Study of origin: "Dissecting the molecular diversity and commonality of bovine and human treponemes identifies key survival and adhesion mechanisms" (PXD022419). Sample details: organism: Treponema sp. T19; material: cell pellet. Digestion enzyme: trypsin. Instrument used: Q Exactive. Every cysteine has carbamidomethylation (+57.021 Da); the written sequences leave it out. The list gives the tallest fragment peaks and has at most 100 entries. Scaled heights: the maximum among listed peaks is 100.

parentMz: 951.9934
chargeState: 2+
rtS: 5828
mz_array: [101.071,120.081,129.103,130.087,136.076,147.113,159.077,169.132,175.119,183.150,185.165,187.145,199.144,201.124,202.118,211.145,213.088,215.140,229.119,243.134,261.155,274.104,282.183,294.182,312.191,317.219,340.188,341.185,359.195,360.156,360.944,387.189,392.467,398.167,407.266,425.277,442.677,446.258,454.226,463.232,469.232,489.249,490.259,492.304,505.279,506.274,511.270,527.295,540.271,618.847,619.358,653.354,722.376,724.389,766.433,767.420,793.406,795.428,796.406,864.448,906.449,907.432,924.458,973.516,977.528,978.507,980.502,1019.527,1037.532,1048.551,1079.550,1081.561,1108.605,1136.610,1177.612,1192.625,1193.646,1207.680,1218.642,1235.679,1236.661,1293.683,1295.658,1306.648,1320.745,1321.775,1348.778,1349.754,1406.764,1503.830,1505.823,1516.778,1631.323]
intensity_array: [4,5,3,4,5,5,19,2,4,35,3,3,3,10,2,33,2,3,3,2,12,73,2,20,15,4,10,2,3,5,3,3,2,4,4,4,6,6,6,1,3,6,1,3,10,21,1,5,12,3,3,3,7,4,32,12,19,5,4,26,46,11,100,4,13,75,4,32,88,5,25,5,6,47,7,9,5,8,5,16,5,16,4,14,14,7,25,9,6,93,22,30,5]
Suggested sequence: SADLPLEEALAAFEEGIK (near certain, 99%)
PTMs: none
Elemental formula: C85H135N19O30
Theoretical neutral mass: 1901.9622 Da
Error: +5.3 ppm
Neutral mass: 1901.972 Da
Annotation: {"Imm-F": 120.081, "y1-H2O": 129.103, "y1-NH3": 130.087, "y1": 147.113, "b2": 159.077, "b3": 274.104, "y3": 317.219, "a4": 359.195, "b4": 387.189, "y4": 446.258, "y6": 722.376, "y7": 793.406, "y8": 864.448, "y9": 977.528, "y10": 1048.551, "y11": 1177.612, "y12": 1306.648, "y14": 1516.778}